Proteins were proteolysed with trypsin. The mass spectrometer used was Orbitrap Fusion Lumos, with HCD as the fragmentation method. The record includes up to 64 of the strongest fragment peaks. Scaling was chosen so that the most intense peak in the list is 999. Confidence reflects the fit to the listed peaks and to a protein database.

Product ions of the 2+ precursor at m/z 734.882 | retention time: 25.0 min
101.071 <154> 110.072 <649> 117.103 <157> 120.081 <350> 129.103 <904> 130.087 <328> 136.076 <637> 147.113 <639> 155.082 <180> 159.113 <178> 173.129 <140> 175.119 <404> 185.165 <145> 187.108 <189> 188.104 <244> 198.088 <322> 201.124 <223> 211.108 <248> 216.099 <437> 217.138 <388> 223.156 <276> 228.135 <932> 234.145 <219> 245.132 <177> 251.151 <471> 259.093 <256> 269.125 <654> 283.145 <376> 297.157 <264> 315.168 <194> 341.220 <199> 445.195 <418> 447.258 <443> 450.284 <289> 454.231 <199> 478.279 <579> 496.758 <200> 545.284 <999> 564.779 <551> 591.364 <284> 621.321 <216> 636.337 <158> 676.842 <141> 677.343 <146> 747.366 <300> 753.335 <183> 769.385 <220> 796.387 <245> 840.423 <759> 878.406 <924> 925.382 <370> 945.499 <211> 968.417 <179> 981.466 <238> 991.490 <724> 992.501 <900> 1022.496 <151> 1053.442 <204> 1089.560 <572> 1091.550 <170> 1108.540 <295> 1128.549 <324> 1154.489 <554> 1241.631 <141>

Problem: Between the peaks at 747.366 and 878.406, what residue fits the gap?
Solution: Spacing 131.040 -> methionine (M), residue mass 131.040.

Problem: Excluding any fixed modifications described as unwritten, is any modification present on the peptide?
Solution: The answer is no.

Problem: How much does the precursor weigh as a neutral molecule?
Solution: The expression (m/z − 1.00728) × 2 evaluates to 1467.749 Da.

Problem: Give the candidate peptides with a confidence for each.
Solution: VQLHIMNADGSGVK
Probability correct: 0.99

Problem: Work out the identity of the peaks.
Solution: immonium Q (101.071) | immonium H (110.072) | y1-H2O (129.103) | y1-NH3 (130.087) | y1 (147.113) | b2-NH3 (211.108) | b2 (228.135) | b3 (341.220) | y5 (447.258) | a4 (450.284) | b4 (478.279) | y11++ (564.779) | b5 (591.364) | y12++ (621.321) | y13-NH3++ (676.842) | y13-NH3++ isotope (677.343) | y8 (747.366) | y9 (878.406) | y10 (991.490) | y10 isotope (992.501) | y11 (1128.549) | y12 (1241.631)

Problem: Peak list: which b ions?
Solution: b2, b3, b4 and b5.

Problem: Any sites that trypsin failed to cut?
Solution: Count: 0.

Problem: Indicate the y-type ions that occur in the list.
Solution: y1, y5, y8, y9, y10, y11 and y12.